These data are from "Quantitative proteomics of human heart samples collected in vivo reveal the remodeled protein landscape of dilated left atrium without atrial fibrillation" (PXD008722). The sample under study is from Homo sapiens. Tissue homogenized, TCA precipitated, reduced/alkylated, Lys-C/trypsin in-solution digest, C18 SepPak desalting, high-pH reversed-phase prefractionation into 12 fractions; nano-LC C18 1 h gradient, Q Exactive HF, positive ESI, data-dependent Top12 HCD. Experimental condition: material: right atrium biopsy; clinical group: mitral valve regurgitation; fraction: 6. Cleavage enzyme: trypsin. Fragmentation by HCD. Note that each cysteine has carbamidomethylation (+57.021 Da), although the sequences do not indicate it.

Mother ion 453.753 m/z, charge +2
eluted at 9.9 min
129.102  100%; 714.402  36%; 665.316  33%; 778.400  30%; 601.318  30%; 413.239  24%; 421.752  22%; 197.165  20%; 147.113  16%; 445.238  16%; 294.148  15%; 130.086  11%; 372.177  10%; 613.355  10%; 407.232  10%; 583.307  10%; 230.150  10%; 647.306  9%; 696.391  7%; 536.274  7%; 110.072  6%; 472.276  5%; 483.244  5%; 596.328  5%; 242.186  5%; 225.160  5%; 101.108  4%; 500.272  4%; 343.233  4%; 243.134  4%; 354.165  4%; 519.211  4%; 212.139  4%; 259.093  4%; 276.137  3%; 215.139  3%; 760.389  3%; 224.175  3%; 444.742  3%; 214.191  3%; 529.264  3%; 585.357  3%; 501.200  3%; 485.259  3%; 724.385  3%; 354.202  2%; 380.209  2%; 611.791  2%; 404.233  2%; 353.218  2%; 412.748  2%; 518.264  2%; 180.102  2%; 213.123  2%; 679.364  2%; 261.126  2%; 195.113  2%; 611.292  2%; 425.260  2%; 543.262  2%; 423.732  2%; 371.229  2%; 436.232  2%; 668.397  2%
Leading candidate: KLEELM(ox)K - favoured, 75%; else KIEELM(ox)K - outside chance, 25%
The I/L forms fit the peaks equally well.
Neutral mass: 905.491 Da
Ion assignments (best match): 101.108 (a1) | 129.102 (y1-H2O) | 130.086 (y1-NH3) | 147.113 (y1) | 214.191 (a2) | 224.175 (b2-H2O) | 225.160 (b2-NH3) | 230.150 (y2-CH4SO) | 242.186 (b2) | 276.137 (y2-H2O) | 294.148 (y2) | 343.233 (a3) | 353.218 (b3-H2O) | 354.165 (internal LEE-H2O) | 354.202 (b3-NH3) | 371.229 (b3) | 372.177 (internal LEE) | 407.232 (y3) | 421.752 (precursor-CH4SO 2+) | 444.742 (precursor-H2O 2+) | 445.238 (precursor-NH3 2+) | 472.276 (a4) | 483.244 (b4-NH3) | 485.259 (internal LEEL) | 500.272 (b4) | 518.264 (y4-H2O) | 519.211 (internal EELM(ox)) | 536.274 (y4) | 585.357 (a5) | 596.328 (b5-NH3) | 601.318 (y5-CH4SO) | 613.355 (b5) | 647.306 (y5-H2O) | 665.316 (y5) | 696.391 (b6-CH4SO) | 714.402 (y6-CH4SO) | 760.389 (b6) | 778.400 (y6)